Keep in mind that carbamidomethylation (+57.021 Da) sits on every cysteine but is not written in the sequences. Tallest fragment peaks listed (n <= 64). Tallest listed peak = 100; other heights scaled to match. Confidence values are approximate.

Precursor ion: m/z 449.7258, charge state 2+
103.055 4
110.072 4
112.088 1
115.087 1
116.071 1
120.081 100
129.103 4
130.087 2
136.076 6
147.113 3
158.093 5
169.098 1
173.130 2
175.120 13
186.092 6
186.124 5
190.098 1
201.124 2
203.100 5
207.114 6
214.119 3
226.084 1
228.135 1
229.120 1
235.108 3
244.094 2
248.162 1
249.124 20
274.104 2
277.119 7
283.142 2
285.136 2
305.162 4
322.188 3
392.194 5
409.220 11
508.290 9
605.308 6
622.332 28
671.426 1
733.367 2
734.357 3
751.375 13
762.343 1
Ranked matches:
1. FENVSFR (confidence 99%)
Molecular formula: C41H59N11O12 | Calculated monoisotopic mass: 897.4345 Da | Mass error: +2.9 ppm | Cleavages seen: 6 of 6 | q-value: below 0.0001 | Order taken from the database: none
Peak assignments: 112.088: Imm-R-NH3; 120.081: Imm-F; 158.093: y1-NH3; 175.120: y1; 186.124: NV-CO internal; 207.114: SF-CO internal; 214.119: NV internal; 226.084: EN-H2O internal; 235.108: SF internal; 244.094: EN internal; 249.124: a2; 277.119: b2; 305.162: y2-NH3; 322.188: y2; 392.194: y3-NH3; 409.220: y3; 508.290: y4; 605.308: y5-NH3; 622.332: y5; 733.367: y6-H2O; 751.375: y6

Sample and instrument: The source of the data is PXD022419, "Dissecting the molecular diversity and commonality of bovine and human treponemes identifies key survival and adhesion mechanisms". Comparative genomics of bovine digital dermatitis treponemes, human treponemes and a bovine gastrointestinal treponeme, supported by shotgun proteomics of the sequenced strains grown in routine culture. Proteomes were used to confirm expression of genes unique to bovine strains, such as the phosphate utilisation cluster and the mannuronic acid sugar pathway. Cleaved with trypsin. Data were collected on Q Exactive.